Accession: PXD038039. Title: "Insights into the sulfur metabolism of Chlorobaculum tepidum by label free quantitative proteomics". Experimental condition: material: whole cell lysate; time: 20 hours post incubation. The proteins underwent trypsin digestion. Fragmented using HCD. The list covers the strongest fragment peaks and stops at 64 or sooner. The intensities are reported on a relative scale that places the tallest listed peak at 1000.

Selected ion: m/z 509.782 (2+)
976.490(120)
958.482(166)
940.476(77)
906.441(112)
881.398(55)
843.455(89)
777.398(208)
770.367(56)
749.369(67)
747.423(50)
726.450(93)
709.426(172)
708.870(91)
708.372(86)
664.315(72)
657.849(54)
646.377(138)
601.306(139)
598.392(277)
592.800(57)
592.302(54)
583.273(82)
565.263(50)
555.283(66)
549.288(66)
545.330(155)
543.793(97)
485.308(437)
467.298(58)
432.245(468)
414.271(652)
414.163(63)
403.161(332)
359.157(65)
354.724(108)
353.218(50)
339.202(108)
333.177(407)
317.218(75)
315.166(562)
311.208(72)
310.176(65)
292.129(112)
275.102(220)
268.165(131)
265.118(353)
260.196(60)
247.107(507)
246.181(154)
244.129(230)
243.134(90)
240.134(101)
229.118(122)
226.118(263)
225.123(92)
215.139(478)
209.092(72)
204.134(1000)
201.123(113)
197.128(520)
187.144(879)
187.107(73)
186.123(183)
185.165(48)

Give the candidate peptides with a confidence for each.
1) EYQIAPAVK (0.99)

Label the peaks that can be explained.
y2 = 246.181; y3 = 317.218; y4 = 414.271; y5 = 485.308; y6 = 598.392; y7 = 726.450; y7-NH3 = 709.426; b2-H2O = 275.102; b3-H2O = 403.161; a2 = 265.118; int. APA = 240.134; int. PAV = 268.165; int. APAV = 339.202; int. IAPA = 353.218